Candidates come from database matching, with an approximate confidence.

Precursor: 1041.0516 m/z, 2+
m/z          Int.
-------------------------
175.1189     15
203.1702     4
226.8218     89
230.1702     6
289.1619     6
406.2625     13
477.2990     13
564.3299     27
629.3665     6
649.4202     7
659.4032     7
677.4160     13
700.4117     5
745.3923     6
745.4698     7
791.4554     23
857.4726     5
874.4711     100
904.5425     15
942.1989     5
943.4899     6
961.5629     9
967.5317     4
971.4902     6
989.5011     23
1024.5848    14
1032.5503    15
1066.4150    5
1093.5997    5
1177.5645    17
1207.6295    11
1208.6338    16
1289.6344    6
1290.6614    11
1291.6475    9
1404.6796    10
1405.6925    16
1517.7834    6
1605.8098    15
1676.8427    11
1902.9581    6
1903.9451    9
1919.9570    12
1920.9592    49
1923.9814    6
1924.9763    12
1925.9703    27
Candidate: [TMTpro]-TASINLGMN[Deamidated]SSALNIGGR
Confidence: almost certain, 99%
Mods: a TMTpro tag on the N-terminus and deamidation on N9
Formula: C80[13C]7H150N24[15N]2O30S
Monoisotopic mass: 2080.0907 Da
Matched intensity: 51%
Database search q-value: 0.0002
Order not shown by the fragments: L13-I15
Labelled peaks:
m/z 874.4711: y9+
m/z 564.3299: b3+
m/z 791.4554: b5+
m/z 989.5011: y10+
m/z 1177.5645: y12+
m/z 1208.6338: b9+ isotope
m/z 1405.6925: y14+ isotope
m/z 175.1189: y1+
m/z 904.5425: b6+
m/z 477.2990: b2+
m/z 677.4160: b4+
m/z 406.2625: b1+
m/z 1207.6295: b9+
m/z 1404.6796: y14+
m/z 961.5629: b7+
m/z 659.4032: b4-H2O+
m/z 649.4202: a4+
m/z 289.1619: y3+
m/z 1517.7834: y15+
m/z 629.3665: y6+
m/z 971.4902: y10-H2O+
m/z 700.4117: y7+

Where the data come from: Protein cleavage by trypsin. The mass spectrometer was Orbitrap Fusion Lumos.